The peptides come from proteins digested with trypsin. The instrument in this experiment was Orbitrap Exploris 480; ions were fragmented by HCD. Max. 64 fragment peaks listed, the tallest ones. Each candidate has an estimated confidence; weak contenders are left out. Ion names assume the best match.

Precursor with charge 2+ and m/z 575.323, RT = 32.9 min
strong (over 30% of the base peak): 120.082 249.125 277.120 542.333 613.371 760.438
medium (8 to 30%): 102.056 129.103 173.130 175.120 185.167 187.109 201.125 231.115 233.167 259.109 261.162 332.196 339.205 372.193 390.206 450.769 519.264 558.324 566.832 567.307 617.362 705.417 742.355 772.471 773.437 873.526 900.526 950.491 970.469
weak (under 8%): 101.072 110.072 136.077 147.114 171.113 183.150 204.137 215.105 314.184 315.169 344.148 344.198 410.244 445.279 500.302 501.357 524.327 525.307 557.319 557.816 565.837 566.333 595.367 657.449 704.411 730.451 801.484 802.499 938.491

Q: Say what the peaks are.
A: [(147.11, "y1 +K"), (204.14, "y2 +G"), (332.20, "y3 +Q"), (445.28, "y4 +L"), (542.33, "y5 +P"), (613.37, "y6 +A"), (760.44, "y7 +F"), (873.53, "y8 +L"), (277.12, "b2 +EF"), (390.21, "b3 +L"), (129.10, "y1-H2O"), (187.11, "y2-NH3"), (314.18, "y3-H2O"), (315.17, "y3-NH3"), (525.31, "y5-NH3"), (259.11, "b2-H2O"), (372.19, "b3-H2O"), (519.26, "b4-H2O"), (102.06, "a1"), (249.13, "a2"), (233.17, "internal FL-CO"), (261.16, "internal FL"), (339.21, "internal PLQ"), (410.24, "internal APLQ"), (101.07, "imm(Q)"), (120.08, "imm(F)")]

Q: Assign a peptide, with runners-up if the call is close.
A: EFLFAPLQGK (0.99)

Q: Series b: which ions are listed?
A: b2 and b3.

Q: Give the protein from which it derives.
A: Nicotinate phosphoribosyltransferase/nicotinate-nucleotide diphosphorylase (Carboxylating) (DEACI_1571, A0A8S0W2R7), residues 5 to 14.